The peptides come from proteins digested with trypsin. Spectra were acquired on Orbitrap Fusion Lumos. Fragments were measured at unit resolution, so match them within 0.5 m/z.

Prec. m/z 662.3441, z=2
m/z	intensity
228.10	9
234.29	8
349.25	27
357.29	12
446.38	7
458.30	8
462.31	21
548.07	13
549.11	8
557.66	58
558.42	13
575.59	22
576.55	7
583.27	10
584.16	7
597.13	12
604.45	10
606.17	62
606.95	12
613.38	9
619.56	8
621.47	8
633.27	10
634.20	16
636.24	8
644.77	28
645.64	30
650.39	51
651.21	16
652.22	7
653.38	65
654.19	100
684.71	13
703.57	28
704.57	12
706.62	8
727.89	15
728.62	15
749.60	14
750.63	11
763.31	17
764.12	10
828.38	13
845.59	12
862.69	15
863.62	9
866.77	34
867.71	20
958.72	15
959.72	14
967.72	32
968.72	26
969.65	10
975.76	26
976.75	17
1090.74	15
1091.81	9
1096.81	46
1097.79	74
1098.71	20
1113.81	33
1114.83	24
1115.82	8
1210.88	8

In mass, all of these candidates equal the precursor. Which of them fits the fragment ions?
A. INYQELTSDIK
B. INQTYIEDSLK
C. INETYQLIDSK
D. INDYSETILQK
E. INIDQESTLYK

The answer is C. Matched b and y ions: 7 for A, 10 for B, 19 for C, 5 for D and 6 for E.

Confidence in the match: secure, 99%
Identified fragments: 234.29 = y2, 349.25 = y3, 357.29 = b3, 458.30 = b4, 462.31 = y4, 575.59 = y5, 576.55 = y5 13C, 604.45 = b5-NH3, 606.17 = y10^2, 621.47 = b5, 653.38 = parent-H2O^2, 703.57 = y6, 704.57 = y6 13C, 749.60 = b6, 845.59 = b7-NH3, 862.69 = b7, 863.62 = b7 13C, 866.77 = y7, 867.71 = y7 13C, 958.72 = b8-NH3, 967.72 = y8, 975.76 = b8, 976.75 = b8 13C, 1090.74 = b9, 1091.81 = b9 13C, 1096.81 = y9, 1210.88 = y10